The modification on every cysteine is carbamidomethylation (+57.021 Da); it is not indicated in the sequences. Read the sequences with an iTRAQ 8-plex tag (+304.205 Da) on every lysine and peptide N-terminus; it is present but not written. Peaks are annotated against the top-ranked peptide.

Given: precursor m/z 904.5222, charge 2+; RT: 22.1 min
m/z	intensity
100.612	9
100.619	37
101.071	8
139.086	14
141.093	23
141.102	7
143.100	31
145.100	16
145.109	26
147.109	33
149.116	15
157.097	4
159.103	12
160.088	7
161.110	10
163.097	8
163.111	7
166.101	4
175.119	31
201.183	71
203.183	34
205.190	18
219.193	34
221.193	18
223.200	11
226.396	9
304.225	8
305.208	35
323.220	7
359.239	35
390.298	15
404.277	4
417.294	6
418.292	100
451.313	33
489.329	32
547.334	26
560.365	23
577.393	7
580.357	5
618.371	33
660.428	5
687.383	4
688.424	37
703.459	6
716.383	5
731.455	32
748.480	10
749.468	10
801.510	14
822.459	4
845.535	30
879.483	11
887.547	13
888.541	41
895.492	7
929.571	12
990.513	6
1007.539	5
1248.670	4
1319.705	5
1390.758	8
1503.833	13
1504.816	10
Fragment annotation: 101.071 immonium Q, 390.298 a1, 418.292 b1, 451.313 y1, 489.329 b2, 560.365 b3, 580.357 y2, 660.428 a4, 688.424 b4, 801.510 b5, 822.459 y5, 879.483 y6, 929.571 b6, 990.513 y7-NH3, 1007.539 y7, 1248.670 y9, 1319.705 y10, 1390.758 y11
Hits:
  LAAQIQGGGQEK, probability 0.99
Modifications: only the fixed ones
Elemental formula: C64[13C]14H134N22[15N]2O24
Monoisotopic mass: 1807.0413 Da
Precursor error: -6.3 ppm
Backbone bonds with an ion: 9 of 11
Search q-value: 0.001
Residues whose order the peaks leave open: G8-Q10

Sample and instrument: The sample was prepared from Microcystis aeruginosa. Sample conditions: strain: FACHB-905; material: cells; medium: BG-11 with varied phosphorus; time: 7 days; mixed conditions: phosphorus 5.4 mg/L (2 replicates), 0.054 mg/L (3 replicates), 0 mg/L (3 replicates); fraction: SCX fraction 7. The protease here was trypsin. Instrument: Q Exactive HF, HCD.